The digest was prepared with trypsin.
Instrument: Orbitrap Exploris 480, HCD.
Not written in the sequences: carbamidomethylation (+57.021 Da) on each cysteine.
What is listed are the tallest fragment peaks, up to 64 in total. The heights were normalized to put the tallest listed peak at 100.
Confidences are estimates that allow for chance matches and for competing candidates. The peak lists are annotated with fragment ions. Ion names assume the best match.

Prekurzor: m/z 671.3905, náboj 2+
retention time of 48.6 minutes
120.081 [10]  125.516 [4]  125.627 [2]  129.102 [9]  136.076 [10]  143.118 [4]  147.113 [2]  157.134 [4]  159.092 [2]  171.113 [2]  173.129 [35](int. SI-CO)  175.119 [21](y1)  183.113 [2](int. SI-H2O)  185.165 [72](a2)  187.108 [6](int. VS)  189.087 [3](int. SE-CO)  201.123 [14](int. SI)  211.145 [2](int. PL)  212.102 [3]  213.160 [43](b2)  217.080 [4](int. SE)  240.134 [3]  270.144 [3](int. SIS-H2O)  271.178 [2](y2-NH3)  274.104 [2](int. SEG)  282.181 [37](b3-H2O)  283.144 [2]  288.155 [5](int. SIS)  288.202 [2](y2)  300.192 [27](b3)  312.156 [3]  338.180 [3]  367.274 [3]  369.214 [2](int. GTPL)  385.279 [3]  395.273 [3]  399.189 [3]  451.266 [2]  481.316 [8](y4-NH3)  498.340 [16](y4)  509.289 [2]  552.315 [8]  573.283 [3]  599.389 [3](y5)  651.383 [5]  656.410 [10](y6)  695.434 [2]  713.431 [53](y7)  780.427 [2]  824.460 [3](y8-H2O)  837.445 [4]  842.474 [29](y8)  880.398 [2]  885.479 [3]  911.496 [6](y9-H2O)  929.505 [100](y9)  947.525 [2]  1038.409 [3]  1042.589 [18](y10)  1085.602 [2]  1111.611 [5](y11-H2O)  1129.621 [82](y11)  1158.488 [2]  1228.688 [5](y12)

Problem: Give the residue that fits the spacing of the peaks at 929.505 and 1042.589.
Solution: The separation is 113.084, consistent with leucine or isoleucine (L/I) at residue mass 113.084.

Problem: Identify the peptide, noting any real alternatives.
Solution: IVSISEGGTPLIR
Assignment confidence: almost certain, 99%
Other possibilities: -

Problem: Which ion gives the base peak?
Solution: What appears at m/z 929.505 is y9, namely the last 9 residues (SEGGTPLIR), charge 1+.